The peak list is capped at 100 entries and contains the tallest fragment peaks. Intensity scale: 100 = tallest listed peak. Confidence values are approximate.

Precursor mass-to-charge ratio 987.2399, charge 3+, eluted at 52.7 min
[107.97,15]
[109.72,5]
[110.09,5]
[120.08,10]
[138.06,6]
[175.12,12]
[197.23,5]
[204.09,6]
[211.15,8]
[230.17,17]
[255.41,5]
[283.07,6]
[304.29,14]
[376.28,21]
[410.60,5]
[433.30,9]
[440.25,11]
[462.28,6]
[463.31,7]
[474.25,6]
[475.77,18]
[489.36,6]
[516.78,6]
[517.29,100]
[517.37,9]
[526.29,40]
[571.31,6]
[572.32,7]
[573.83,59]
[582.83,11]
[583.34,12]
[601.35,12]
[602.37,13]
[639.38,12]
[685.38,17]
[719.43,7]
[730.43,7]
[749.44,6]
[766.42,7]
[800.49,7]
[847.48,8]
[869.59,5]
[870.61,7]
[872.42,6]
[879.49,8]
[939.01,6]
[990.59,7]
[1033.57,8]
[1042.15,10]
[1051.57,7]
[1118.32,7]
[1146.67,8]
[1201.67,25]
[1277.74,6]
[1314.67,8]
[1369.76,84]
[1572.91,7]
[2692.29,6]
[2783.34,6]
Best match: [TMT6plex]-HAAQELATLLLSLPAPASVQQQSK[TMT6plex]
Match confidence: 99%
Calculated mass: 2958.6908 Da
Intensity explained: 67%
Cleavages seen: 13 of 23
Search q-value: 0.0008
Protein: E3 ubiquitin-protein ligase UBR4 (Ubr4, Q2TL32)
Protein's organism: Rattus norvegicus
Observed mass: 2958.698 Da
Stretches of unproven order: H1-E5, L11-L13, P14-A15, P16-A17, S18-V19
Peaks accounted for: y7++ = 517.29, y11+ = 1369.76, b9-H2O++ = 573.83, b8++ = 526.29, y9+ = 1201.67, y1+ = 376.28, b7++ = 475.77, y11++ = 685.38, intact tag = 230.17, b9++ isotope = 583.34, b10++ = 639.38, y9++ = 601.35, b6++ = 440.25, b9++ = 582.83, y5+ = 847.48, y7+ = 1033.57, int. LP = 211.15, b6+ = 879.49, y2+ = 463.31, b13-H2O+ = 1572.91, b5+ = 766.42, b12-H2O++ = 730.43, b8+ = 1051.57, y4+ = 719.43, b10+ = 1277.74

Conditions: This one is from Rattus norvegicus. Experimental condition: material: adenohypophysis; multiplexed conditions: negative control and GnRH (gonadorelin) treated. Digested with trypsin. Acquired on Q Exactive HF with HCD.